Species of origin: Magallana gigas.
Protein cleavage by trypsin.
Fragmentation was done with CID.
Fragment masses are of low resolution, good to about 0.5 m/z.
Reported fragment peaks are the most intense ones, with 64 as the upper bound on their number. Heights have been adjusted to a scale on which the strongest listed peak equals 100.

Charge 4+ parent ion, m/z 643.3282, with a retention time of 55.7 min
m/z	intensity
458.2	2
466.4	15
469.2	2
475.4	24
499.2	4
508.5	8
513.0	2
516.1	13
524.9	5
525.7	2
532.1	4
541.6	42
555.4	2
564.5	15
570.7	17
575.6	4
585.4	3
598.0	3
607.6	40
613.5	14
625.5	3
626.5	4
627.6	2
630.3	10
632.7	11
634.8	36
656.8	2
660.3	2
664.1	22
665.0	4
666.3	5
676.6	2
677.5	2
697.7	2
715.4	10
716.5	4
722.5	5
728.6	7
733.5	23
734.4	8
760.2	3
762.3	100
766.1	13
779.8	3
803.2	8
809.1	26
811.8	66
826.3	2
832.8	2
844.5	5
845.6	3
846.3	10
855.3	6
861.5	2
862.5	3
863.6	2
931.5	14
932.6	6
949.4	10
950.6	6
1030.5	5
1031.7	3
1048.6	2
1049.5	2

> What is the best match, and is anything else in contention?
SETGPRPHTSLYPVVSEGTWLEK
P(correct): 99%

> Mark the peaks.
b14++ 762.3 | b15++ 811.8 | b15+++ 541.6 | b22+++ 809.1 | y8++ or b13+++ 475.4 | y6 733.5 | b12++ 664.1 | b16+++ 570.7 | b17+++ 613.5 | y8-H2O 931.5 | b21+++ 766.1 | y8 949.4 | y6-H2O 715.4 | b14+++ 508.5 | y6 13C 734.4 | y8 13C 950.6 | y8-H2O 13C 932.6 | y9-H2O 1030.5 | y6-H2O 13C 716.5 | y9-H2O 13C 1031.7